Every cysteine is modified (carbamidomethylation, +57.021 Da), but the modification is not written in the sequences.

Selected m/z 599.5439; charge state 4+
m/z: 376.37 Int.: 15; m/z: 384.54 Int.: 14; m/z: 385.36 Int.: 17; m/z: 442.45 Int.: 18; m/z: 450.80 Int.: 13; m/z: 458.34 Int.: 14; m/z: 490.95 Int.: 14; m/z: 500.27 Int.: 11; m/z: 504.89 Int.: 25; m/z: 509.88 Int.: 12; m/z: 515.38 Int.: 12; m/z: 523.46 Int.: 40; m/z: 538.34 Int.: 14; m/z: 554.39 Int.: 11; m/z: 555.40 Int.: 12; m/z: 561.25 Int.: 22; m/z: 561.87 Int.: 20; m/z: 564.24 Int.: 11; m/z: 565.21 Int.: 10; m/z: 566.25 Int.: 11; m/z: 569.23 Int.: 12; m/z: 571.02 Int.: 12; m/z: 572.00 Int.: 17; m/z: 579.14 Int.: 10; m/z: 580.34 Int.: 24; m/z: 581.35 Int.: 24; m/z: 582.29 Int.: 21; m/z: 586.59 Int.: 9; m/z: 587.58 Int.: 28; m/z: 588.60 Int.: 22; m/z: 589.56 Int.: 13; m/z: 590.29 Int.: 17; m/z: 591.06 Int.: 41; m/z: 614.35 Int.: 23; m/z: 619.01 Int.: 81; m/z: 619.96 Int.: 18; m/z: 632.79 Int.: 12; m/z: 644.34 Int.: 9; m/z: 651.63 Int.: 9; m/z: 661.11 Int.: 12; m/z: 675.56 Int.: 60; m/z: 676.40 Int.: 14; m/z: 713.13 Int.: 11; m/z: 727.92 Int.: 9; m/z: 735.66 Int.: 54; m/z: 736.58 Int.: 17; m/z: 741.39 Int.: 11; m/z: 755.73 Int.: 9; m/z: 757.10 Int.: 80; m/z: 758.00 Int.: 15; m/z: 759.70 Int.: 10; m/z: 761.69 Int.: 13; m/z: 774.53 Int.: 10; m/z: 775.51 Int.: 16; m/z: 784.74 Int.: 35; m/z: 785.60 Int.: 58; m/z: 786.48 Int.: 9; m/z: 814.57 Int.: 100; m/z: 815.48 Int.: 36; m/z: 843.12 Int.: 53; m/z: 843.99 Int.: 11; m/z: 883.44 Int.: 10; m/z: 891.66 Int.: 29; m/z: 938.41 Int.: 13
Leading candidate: LKEENPGDYLDLMNDIEMKK - 99%
Mods: none | Calculated mass: 2394.1447 Da | Mass error: +0.7 ppm | Matched intensity: 35% | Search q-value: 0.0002 | Neutral mass: 2394.146 Da
Peak assignments: y10 2+ 619.01, y11 2+ 675.56, y12 2+ 757.10, y13 2+ 814.57, y14 2+ 843.12, y15 2+ 891.66, b4 500.27, b5 614.35, b8 883.44, b8 2+ 442.45, b10 2+ 580.34

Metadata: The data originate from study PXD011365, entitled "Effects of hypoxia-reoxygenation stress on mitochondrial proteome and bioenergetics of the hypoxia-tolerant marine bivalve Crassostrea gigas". The sample was taken from Magallana gigas. Sample conditions: material: gill mitochondria; extract: phosphoprotein-enriched mitochondrial proteins. The sample was digested using trypsin. The fragment scans are low resolution (about ±0.5 m/z).